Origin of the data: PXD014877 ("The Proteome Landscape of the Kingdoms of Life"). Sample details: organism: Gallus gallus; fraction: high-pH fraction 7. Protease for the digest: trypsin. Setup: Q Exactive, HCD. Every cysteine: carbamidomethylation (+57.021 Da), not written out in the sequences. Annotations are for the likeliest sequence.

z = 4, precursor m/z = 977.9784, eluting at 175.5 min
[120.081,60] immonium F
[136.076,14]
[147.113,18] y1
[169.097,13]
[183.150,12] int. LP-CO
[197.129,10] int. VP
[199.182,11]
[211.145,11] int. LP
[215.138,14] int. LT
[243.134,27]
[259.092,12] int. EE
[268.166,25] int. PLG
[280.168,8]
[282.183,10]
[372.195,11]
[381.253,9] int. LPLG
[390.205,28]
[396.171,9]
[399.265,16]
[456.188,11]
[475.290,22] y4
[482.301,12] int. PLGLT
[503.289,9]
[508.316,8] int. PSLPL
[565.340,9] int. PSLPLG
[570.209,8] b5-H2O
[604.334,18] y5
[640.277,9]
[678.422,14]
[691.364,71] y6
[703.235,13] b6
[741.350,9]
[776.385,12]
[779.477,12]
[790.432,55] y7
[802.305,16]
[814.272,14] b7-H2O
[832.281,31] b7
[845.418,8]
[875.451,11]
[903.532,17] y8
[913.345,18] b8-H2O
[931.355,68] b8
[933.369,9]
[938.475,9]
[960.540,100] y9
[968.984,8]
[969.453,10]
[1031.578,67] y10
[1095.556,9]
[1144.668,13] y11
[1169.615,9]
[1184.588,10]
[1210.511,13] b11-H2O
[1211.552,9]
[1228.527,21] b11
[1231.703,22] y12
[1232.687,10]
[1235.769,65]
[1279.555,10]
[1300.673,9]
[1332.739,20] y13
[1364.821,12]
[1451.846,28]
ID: EAEEEDEVPSLPLGLTGAFEDNSFTSLAGLVSENTLK
P(correct): 90%
Monoisotopic mass: 3907.8739 Da
Mass error: +2.7 ppm
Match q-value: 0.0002
From protein: ATP-dependent RNA helicase (DDX18, A0A8V0ZNU6)
Protein positions: 124-160
Organism: Gallus gallus
Residues the ladder does not order: E1-D6, P9-L11, P12-F24, N34-L36